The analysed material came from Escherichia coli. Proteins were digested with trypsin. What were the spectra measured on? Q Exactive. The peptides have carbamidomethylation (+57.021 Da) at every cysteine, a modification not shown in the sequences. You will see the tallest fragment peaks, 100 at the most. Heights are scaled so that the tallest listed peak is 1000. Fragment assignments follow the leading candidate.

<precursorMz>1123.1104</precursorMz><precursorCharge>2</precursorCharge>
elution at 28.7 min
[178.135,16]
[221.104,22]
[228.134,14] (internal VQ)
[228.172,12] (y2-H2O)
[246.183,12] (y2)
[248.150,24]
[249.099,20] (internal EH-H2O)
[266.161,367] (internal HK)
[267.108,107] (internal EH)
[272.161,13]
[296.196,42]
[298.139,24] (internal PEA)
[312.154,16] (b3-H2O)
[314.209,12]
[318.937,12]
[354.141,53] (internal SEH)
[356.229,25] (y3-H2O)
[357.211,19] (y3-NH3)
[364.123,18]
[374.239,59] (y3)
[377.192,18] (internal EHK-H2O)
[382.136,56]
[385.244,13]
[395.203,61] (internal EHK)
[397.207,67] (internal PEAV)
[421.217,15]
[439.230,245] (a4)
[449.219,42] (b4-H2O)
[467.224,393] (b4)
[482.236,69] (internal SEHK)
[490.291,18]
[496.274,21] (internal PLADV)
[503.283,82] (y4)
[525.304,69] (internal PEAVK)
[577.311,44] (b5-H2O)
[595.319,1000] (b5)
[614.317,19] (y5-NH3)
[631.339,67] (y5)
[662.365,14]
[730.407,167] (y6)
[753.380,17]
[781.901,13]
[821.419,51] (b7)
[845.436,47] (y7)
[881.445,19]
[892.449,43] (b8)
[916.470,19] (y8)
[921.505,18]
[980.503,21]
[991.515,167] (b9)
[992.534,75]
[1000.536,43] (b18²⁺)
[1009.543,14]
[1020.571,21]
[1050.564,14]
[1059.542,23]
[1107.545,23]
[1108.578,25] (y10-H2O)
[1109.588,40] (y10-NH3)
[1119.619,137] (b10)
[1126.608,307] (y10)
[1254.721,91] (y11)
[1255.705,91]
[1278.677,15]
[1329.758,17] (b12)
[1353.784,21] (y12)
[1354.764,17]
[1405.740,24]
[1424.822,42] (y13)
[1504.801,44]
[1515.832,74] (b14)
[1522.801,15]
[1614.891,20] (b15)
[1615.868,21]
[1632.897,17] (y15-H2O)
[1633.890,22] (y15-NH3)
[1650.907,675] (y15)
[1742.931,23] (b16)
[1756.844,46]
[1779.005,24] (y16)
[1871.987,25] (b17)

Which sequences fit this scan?
ISEHKPEAVKPLADVQEQVK
Confidence: 0.99

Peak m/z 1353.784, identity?
The ion observed at m/z 1353.784 is y12. It represents the last 12 residues (VKPLADVQEQVK), charge 1+.

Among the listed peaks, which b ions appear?
b4, b5, b7, b8, b9, b10, b12, b14, b15, b16, b17 and b18.